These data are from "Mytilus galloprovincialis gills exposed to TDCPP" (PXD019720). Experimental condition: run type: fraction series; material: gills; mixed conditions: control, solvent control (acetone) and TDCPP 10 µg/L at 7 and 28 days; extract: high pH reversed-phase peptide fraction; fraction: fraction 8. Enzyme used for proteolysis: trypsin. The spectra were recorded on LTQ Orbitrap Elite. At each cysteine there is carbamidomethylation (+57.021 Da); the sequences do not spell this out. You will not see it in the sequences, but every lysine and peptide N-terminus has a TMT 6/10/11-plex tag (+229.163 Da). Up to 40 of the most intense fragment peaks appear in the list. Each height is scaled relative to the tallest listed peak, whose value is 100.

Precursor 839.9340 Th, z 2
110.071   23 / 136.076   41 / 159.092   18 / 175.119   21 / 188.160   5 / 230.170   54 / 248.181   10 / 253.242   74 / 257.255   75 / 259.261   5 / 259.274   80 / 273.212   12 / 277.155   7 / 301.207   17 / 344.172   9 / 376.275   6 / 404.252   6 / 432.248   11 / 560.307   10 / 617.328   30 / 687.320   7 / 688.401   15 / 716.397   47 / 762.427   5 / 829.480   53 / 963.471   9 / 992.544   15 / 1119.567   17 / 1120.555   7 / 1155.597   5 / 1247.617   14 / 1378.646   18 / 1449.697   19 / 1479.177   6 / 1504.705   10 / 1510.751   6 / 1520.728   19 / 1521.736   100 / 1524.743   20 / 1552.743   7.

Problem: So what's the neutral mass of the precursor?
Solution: Computed: 1677.853 Da. Method: (m/z − 1.00728) × 2.

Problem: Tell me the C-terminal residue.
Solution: R (arginine).

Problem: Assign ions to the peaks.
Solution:
175.119 y1
687.320 y4
963.471 y6
1119.567 y8
1247.617 y9
301.207 b1
432.248 b2
560.307 b3
617.328 b4
716.397 b5
829.480 b6
992.544 b7
1155.597 b8
344.172 y2-NH3
273.212 a1
404.252 a2
688.401 a5
136.076 imm(Y)
159.092 imm(W)
230.170 tag ion

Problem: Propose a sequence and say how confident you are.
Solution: AMQGVLYYYWR
Probability: 99%

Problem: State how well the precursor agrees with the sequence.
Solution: The computed m/z is 839.9343; the error is therefore -0.3 ppm.

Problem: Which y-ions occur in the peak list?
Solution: y1, y4, y6, y8 and y9.